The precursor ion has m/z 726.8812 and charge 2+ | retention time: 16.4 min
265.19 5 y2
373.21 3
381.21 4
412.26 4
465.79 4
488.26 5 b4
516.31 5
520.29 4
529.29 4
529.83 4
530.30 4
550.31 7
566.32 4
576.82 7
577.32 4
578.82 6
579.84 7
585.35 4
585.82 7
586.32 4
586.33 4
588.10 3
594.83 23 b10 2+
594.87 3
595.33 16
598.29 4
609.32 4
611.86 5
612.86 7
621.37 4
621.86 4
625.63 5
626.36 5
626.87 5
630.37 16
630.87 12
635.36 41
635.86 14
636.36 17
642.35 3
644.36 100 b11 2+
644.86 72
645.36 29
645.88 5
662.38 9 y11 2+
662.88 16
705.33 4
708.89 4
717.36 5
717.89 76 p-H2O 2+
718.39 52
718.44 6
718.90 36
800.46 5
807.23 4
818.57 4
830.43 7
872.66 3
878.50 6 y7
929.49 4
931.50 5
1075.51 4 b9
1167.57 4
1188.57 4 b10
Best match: ETKESKKEDLVF - 0.99
Molecular formula: C64H105N15O23 | Backbone bonds with an ion: 6 of 11 | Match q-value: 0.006 | Stretches of unproven order: T2-E4, K6-D9

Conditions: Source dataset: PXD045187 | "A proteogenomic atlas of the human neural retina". The sample comes from Homo sapiens. Recorded for this sample: material: neural retina; clinical group: healthy (no visual impairment). Proteins were digested with chymotrypsin. What were the spectra measured on? timsTOF Pro 2. MS2 resolution: low (0.5 m/z tolerance).